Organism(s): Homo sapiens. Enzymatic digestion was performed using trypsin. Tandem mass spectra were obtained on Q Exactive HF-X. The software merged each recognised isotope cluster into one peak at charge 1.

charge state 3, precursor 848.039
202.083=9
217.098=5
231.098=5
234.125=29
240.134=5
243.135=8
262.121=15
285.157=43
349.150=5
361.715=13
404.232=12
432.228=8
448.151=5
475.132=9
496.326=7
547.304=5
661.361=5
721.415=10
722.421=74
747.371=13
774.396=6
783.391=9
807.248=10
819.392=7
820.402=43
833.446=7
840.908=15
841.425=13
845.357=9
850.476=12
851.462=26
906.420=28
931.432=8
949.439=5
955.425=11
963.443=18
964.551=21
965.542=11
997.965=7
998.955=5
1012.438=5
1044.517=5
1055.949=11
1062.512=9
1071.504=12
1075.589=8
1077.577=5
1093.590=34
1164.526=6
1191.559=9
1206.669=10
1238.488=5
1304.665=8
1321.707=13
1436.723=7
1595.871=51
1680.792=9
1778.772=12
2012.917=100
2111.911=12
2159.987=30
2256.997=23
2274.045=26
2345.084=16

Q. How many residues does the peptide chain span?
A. 21 amino acid residues.

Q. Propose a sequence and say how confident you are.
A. VANFSNMDEDDIELEPER[Label:13C(6)]NS[Phospho]K[Label:2H(4)]
P(correct): 99%
Close rivals: none

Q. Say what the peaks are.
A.
  202.083 internal SN
  234.125 internal NF-CO
  243.135 internal IE
  262.121 internal NF
  285.157 b3
  349.150 internal NFS
  361.715 y6-H3PO4^2+
  404.232 a4
  432.228 b4
  448.151 internal SNMD
  475.132 internal DEDD
  496.326 y4-H3PO4
  547.304 y9-H3PO4^2+
  661.361 y11-H3PO4^2+
  722.421 y6-H3PO4
  783.391 y13-H3PO4^2+
  820.402 y6
  840.908 y14-H3PO4^2+
  851.462 y7-H3PO4
  906.420 y15-H3PO4^2+
  931.432 y7-H2O
  949.439 y7
  955.425 y15^2+
  963.443 y16-H3PO4^2+
  964.551 y8-H3PO4
  1012.438 y16^2+
  1044.517 y8-H2O
  1055.949 b18^2+
  1062.512 y8
  1093.590 y9-H3PO4
  1191.559 y9
  1206.669 y10-H3PO4
  1304.665 y10
  1321.707 y11-H3PO4
  1436.723 y12-H3PO4
  1680.792 y14-H3PO4
  1778.772 y14
  2012.917 y17-H3PO4
  2159.987 y18-H3PO4
  2274.045 y19-H3PO4
  2345.084 y20-H3PO4

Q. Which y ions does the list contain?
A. y6, y7, y8, y9, y10, y14, y15 and y16.

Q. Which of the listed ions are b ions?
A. b3, b4 and b18.

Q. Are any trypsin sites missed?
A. Count: 0.

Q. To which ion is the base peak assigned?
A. You are looking at y17-H3PO4 at m/z 2012.917, which corresponds to the last 17 residues (SNMDEDDIELEPERNSK), charge 1+ after loss of phosphoric acid.